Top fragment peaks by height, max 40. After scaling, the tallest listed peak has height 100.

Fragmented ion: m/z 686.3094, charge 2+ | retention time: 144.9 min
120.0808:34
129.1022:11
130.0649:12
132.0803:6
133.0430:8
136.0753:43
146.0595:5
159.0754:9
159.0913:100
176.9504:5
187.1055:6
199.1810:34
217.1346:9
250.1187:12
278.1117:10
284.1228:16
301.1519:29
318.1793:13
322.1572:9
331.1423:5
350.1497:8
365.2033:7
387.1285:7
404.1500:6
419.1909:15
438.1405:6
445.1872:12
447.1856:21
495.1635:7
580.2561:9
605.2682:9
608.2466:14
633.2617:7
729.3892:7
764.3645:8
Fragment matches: 159.0913 = imm W | 136.0753 = imm Y | 447.1856 = int PGEY | 284.1228 = int PGE | 608.2466 = b5 | 318.1793 = y2 | 250.1187 = a2 | 278.1117 = b2 | 133.0430 = imm C(cam) | 350.1497 = int YW | 764.3645 = y6 | 633.2617 = int PGEYW | 495.1635 = b4 | 438.1405 = b3 | 331.1423 = int C[Carbamidomethyl]GL
Possible identities:
1. NYC[Carbamidomethyl]GLPGEYWL (confidence 70%)
Measured neutral mass: 1370.604 Da

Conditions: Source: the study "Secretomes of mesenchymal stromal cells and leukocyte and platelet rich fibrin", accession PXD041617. The sample was obtained from Homo sapiens. Conditions of this sample: material: L-PRF conditioned medium; extract: conditioned medium, 3 kDa ultrafiltration. Digestion was done with trypsin. Instrument and fragmentation method: LTQ Orbitrap Elite, HCD.